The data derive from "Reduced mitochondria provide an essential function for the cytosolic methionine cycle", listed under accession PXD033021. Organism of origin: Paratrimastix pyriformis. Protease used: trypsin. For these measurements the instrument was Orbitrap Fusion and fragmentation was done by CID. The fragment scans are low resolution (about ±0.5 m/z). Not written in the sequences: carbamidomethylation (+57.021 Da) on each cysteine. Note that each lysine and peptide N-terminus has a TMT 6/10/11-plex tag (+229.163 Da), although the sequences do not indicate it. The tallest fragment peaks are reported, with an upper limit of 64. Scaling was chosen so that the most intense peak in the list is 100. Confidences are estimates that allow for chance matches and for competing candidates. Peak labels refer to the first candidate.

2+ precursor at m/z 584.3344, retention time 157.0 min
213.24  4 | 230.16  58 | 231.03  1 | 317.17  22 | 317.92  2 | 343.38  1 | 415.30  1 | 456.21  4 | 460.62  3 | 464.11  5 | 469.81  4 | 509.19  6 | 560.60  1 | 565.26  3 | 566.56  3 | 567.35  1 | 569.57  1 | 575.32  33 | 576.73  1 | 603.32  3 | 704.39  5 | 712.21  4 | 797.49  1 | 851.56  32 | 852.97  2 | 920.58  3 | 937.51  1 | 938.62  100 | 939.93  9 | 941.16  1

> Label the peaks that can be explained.
230.16: y2 | 317.17: y3 | 464.11: y4 | 565.26: y5 | 712.21: y6 | 456.21: b2 | 603.32: b3 | 704.39: b4 | 851.56: b5 | 938.62: b6 | 213.24: y2-NH3 | 920.58: b6-H2O

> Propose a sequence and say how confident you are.
LIFTFSPN, probability 0.99

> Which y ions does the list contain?
y2, y3, y4, y5 and y6.

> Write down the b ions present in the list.
b2, b3, b4, b5 and b6.